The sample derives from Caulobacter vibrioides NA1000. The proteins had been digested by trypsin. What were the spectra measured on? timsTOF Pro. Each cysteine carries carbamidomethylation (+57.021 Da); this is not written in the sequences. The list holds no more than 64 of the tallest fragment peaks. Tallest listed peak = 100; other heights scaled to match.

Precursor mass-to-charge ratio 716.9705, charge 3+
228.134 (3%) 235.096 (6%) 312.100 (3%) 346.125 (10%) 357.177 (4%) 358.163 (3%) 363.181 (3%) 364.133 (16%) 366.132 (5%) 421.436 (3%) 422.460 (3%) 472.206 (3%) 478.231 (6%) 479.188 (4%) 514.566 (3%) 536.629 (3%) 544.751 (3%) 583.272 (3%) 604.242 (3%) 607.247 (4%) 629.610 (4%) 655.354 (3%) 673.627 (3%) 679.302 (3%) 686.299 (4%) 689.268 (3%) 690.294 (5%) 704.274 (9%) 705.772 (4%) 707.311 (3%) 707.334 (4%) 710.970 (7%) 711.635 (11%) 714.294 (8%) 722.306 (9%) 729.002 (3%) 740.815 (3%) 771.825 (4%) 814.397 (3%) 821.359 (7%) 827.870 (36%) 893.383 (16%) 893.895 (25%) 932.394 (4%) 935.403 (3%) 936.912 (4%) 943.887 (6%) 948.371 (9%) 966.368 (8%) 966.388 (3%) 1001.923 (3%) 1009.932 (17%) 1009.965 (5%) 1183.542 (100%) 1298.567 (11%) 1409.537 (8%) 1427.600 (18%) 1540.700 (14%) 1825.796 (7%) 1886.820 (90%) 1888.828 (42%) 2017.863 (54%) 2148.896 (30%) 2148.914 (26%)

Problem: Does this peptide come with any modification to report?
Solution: Negative.

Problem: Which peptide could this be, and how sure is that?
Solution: MMTMNLEDPHQVEDAMEK, probability 0.99

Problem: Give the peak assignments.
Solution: int NL at 228.134; a2 at 235.096; b3-H2O at 346.125; int NLE at 357.177; int LED at 358.163; b3 at 364.133; int NLED at 472.206; y4 at 478.231; int EDPH at 479.188; y10-H2O^2 at 583.272; y16^3 at 629.610; precursor-H2O^3 at 710.970; b6 at 722.306; y7 at 821.359; y14^2 at 827.870; y15^2 at 893.383; y8-NH3 at 932.394; y16-NH3^2 at 935.403; b8-H2O at 948.371; b8 at 966.368; b17^2 at 1001.923; y10 at 1183.542; y11 at 1298.567; b12 at 1427.600; y13 at 1540.700; y16 at 1886.820; y17 at 2017.863; precursor at 2148.896